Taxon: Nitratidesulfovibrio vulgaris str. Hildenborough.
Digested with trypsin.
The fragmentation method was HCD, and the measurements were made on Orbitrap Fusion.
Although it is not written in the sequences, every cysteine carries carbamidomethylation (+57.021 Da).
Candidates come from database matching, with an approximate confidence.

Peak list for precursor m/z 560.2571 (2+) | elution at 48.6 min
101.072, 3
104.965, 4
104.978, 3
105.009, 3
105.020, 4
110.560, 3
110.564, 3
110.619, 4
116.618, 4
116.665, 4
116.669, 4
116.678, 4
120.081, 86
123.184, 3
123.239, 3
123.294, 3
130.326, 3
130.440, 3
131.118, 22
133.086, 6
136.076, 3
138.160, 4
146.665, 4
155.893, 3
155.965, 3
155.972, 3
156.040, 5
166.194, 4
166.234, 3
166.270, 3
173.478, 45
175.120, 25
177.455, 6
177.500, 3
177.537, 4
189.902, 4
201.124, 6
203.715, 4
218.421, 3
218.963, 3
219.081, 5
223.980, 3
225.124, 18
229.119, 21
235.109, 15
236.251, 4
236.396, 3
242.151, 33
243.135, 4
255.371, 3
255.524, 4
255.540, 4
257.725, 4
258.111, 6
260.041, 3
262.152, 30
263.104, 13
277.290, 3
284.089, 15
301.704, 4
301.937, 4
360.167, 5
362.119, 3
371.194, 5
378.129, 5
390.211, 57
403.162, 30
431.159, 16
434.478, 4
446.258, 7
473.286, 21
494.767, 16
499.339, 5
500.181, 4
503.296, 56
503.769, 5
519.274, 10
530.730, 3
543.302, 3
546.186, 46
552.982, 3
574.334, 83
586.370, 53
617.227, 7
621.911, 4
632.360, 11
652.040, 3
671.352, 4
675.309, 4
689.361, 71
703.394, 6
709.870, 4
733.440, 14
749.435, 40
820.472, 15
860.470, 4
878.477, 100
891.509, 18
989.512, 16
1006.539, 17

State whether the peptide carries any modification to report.
Yes. Modification entry: cyclisation to pyroglutamate on the N-terminus.

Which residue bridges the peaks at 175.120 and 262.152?
The residue mass of serine (S) is 87.032, which matches the gap of 87.032.

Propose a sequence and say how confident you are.
1. [-17.0265]-QGDFDALQSR - 99%

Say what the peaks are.
immonium Q at 101.072; immonium F at 120.081; y1 at 175.120; y2 at 262.152; b3 at 284.089; internal-DFD at 378.129; y3 at 390.211; a4 at 403.162; b4 at 431.159; y4 at 503.296; b5 at 546.186; y5 at 574.334; b6 at 617.227; y6-H2O at 671.352; y6 at 689.361
Likely co-fragmented peptide: LQEYIGQLR (2+), giving b2 at 242.151; b3 at 371.194; y4 at 473.286; y5 at 586.370; y6 at 749.435; y7 at 878.477; y8 at 1006.539